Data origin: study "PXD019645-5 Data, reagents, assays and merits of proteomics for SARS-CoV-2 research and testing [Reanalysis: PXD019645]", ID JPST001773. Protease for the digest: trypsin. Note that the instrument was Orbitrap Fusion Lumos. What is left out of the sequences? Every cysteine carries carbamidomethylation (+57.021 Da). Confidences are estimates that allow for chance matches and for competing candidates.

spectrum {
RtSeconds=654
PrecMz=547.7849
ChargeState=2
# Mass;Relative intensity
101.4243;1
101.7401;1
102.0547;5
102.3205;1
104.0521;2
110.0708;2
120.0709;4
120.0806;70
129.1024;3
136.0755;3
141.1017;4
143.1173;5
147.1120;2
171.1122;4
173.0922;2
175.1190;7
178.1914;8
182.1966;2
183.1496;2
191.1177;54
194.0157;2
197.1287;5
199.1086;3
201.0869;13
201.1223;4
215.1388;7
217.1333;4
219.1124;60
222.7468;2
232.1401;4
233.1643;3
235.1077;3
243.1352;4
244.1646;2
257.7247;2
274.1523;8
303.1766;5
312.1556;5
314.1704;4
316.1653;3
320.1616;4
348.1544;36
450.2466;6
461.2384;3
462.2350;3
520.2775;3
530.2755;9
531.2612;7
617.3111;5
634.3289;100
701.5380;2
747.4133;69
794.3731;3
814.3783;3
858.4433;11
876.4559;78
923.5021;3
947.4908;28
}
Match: FAELSPFAGR [0.99]
Elemental formula: C51H75N13O14; Precursor error: -0.4 ppm; Explained intensity: 85%; Bond coverage: 9 of 9; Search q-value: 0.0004; Precursor neutral mass: 1093.555 Da; Stretches of unproven order: none
Identified fragments: 102.0547 -> imm(E), 120.0806 -> imm(F), 173.0922 -> internal-AE-28, 175.1190 -> y1, 191.1177 -> a2, 201.0869 -> internal-AE, 201.1223 -> internal-LS, 215.1388 -> internal-EL-28, 219.1124 -> b2, 232.1401 -> y2, 243.1352 -> internal-EL, 274.1523 -> y5(2+), 303.1766 -> y3, 314.1704 -> internal-AEL, 316.1653 -> internal-PFA, 320.1616 -> a3, 348.1544 -> b3, 450.2466 -> y4, 461.2384 -> b4, 530.2755 -> y5-17, 634.3289 -> y6, 747.4133 -> y7, 858.4433 -> y8-18, 876.4559 -> y8, 947.4908 -> y9